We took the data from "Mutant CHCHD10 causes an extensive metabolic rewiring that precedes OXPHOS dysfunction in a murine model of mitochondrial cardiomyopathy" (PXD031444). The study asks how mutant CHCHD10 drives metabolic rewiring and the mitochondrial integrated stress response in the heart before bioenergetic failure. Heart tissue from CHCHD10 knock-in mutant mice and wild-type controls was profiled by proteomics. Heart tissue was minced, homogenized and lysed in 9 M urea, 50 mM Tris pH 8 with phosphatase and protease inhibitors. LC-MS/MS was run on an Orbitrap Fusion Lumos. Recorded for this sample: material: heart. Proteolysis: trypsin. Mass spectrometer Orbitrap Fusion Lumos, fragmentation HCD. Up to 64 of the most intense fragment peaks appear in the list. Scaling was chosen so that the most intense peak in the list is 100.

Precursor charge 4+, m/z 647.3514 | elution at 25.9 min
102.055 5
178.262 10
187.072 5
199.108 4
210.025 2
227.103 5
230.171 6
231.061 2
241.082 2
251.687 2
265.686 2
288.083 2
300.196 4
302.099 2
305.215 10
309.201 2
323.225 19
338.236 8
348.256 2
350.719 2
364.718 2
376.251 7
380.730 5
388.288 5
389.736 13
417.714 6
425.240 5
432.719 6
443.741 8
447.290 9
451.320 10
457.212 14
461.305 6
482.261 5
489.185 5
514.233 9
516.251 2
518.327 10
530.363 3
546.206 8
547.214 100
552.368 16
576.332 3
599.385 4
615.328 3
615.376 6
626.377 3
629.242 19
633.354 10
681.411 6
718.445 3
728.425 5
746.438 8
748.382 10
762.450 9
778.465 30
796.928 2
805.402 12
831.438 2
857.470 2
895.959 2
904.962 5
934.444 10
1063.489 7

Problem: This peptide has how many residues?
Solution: Length: 16 residues.

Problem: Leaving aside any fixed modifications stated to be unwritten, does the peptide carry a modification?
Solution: Affirmative: a TMTpro tag on the N-terminus, a TMTpro tag on K10 and a TMTpro tag on K16.

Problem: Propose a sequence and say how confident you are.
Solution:
  (tmtpro)-AAADDGEEPK(tmtpro)SEPETK(tmtpro) | 99%

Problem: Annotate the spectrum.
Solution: 451.320 = y1 | 552.368 = y2 | 681.411 = y3 | 778.465 = y4 | 389.736 = y4++ | 762.450 = y8++ | 376.251 = b1 | 447.290 = b2 | 518.327 = b3 | 633.354 = b4 | 748.382 = b5 | 805.402 = b6 | 934.444 = b7 | 1063.489 = b8 | 796.928 = b10++ | 904.962 = b12++ | 380.730 = y4-H2O++ | 831.438 = b11-H2O++ | 895.959 = b12-H2O++ | 348.256 = a1 | 288.083 = DDG internal | 302.099 = ADD internal | 746.438 = EPK(tmtpro)S internal | 102.055 = imm E | 305.215 = intact tag

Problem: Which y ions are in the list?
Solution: y1, y2, y3, y4 and y8.

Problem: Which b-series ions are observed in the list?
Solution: b1, b2, b3, b4, b5, b6, b7, b8, b10 and b12.

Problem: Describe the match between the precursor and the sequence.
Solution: Computed m/z 647.3483, giving +4.7 ppm error.

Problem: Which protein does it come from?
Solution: DNA repair nuclease/redox regulator APEX1 (Apex1, P28352), residues 8 to 23.